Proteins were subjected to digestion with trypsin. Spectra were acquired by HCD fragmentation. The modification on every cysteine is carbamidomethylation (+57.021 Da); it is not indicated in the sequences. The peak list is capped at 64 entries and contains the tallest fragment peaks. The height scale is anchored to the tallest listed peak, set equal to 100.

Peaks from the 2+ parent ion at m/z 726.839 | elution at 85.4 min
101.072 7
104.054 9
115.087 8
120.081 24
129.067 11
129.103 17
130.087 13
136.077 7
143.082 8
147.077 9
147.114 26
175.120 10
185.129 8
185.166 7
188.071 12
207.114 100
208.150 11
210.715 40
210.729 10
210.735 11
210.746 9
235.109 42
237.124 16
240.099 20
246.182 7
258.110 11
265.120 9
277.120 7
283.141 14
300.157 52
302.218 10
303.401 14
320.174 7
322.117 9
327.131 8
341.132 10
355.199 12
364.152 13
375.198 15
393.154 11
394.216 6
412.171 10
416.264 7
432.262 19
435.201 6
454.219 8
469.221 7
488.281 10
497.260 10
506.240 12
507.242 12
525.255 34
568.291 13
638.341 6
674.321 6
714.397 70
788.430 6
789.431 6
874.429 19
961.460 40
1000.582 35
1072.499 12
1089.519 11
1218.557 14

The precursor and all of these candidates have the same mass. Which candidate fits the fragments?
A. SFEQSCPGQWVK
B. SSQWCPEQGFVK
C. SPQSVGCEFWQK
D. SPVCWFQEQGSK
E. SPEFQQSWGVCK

A, SFEQSCPGQWVK. The b and y ions that match come to 10 for A, 2 for B, 1 for C, 1 for D and 1 for E.

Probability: 0.99
Assigned peaks: 101.072 -> immonium Q; 120.081 -> immonium F; 129.103 -> y1-H2O; 130.087 -> y1-NH3; 147.114 -> y1; 207.114 -> a2; 235.109 -> b2; 240.099 -> int. EQ-H2O; 246.182 -> y2; 258.110 -> int. EQ; 277.120 -> int. FE; 283.141 -> int. PGQ; 364.152 -> b3; 432.262 -> y3; 469.221 -> int. PGQW; 568.291 -> int. PGQWV; 714.397 -> y6; 874.429 -> y7; 961.460 -> y8; 1072.499 -> y9-NH3; 1089.519 -> y9; 1218.557 -> y10